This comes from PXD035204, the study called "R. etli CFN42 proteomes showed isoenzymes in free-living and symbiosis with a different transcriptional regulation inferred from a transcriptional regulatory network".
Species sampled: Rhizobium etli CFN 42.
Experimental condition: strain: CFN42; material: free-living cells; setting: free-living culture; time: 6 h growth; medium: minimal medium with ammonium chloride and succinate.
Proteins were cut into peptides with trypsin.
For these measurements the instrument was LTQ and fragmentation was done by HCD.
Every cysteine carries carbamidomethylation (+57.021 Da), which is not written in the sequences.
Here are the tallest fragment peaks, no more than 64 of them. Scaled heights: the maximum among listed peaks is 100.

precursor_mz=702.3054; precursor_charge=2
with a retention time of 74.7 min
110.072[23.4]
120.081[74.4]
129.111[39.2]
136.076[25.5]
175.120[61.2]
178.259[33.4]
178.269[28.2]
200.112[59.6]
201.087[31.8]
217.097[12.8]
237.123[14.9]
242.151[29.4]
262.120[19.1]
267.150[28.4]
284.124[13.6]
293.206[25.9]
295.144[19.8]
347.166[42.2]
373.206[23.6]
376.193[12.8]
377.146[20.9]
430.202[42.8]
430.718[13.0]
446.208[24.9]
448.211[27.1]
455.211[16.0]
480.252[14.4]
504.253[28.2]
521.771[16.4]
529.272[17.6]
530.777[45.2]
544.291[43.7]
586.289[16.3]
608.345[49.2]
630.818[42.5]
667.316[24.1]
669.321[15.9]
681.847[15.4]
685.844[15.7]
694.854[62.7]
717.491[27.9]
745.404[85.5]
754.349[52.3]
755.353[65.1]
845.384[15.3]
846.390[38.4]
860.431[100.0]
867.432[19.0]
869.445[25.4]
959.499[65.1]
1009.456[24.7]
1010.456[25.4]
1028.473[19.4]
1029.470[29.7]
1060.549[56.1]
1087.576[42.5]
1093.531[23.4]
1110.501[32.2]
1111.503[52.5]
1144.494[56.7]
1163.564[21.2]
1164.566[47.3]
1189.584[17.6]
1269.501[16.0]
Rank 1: FNDCLSYGAGGSR
Confidence: very high
PTMs: only the fixed ones; Precursor error: +1.9 ppm; Share of listed intensity explained: 20%; Bonds covered: 8 of 12; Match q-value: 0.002; Stretches of unproven order: F1-N2, G8-A9, G10-S12
Ions assigned:
imm. F 120.08
imm. Y 136.08
y1 175.12
b2 262.12
y4 376.19
b3 377.15
y5-NH3 430.20
y6 504.25
y7 667.32
y8 754.35
y9 867.43
y10-H2O 1009.46
y10-H2O isotope 1010.46